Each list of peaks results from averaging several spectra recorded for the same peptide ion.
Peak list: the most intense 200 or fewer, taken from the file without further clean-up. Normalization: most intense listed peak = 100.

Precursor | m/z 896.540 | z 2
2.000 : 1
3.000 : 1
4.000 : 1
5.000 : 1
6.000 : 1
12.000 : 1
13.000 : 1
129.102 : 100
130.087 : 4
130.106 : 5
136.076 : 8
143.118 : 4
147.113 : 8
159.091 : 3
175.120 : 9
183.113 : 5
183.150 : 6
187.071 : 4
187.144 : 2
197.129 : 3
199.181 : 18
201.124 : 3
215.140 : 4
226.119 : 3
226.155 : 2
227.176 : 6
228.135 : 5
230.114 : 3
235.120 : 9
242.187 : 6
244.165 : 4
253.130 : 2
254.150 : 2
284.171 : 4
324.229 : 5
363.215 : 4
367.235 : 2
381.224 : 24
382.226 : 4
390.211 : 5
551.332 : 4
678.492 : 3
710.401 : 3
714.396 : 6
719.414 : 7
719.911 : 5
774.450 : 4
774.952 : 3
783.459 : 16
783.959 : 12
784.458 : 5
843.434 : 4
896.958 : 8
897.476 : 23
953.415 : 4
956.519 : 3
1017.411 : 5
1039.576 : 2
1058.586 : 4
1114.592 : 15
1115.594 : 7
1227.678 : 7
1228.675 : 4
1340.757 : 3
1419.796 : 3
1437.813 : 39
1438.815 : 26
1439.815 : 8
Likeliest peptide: LIKPLLGTLEYGLPHK
Match probability: 99%
Mods: none
Matched intensity: 79%
Species: Escherichia coli
Stretches of unproven order: G7-T8, G12-L13
Matched peaks: 129.102 is y1-H2O | 130.087 is y1-NH3 | 130.106 is y1-H2O iso1 | 136.076 is Imm-Y | 147.113 is y1 | 187.144 is internal TL-CO | 197.129 is internal TL-H2O | 199.181 is a2 | 215.140 is internal TL | 226.155 is internal KP | 227.176 is b2 | 235.120 is internal PH | 242.187 is internal IK | 284.171 is y2 | 324.229 is internal PLL | 363.215 is y3-H2O | 381.224 is y3 | 382.226 is y3 iso1 | 551.332 is y5 | 678.492 is b6 | 710.401 is y13-H2O++ | 714.396 is y6 | 719.414 is y13++ | 719.911 is y13++ iso1 | 774.450 is y14-H2O++ | 774.952 is y14-H2O++ iso1 | 783.459 is y14++ | 783.959 is y14++ iso1 | 784.458 is y14++ iso2 | 843.434 is y7 | 956.519 is y8 | 1114.592 is y10 | 1115.594 is y10 iso1 | 1227.678 is y11 | 1228.675 is y11 iso1 | 1340.757 is y12 | 1419.796 is y13-H2O | 1437.813 is y13 | 1438.815 is y13 iso1 | 1439.815 is y13 iso2

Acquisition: Source species: Escherichia coli. Fragmented using HCD.